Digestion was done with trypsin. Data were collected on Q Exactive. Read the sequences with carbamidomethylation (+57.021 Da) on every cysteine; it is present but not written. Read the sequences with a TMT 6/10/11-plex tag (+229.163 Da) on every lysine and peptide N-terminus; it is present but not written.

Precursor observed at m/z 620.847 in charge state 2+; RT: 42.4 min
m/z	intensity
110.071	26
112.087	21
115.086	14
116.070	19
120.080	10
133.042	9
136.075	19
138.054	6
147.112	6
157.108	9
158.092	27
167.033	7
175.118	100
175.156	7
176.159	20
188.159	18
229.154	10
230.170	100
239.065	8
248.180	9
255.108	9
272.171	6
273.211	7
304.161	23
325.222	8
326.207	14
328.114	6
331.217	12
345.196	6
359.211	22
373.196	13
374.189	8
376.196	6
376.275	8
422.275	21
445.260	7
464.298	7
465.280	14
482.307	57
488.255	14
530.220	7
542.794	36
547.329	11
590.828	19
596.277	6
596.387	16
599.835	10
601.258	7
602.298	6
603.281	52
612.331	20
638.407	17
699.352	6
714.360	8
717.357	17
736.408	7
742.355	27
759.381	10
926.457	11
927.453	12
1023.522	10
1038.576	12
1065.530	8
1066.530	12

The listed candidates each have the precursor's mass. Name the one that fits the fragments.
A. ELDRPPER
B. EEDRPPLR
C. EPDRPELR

B: EEDRPPLR.

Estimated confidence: confident
Explained peaks: y1 at 175.118, intact tag at 230.170, y4 at 482.307, b3 at 603.281, y1-NH3 at 158.092, b4-NH3 at 742.355, b1 at 359.211, immonium R-NH3 at 112.087, parent-NH3²⁺ at 612.331, y5 at 638.407, b2 at 488.255, y4-NH3 at 465.280, a1 at 331.217, b4 at 759.381, y1-H2O at 157.108, y4-H2O at 464.298, y6-NH3 at 736.408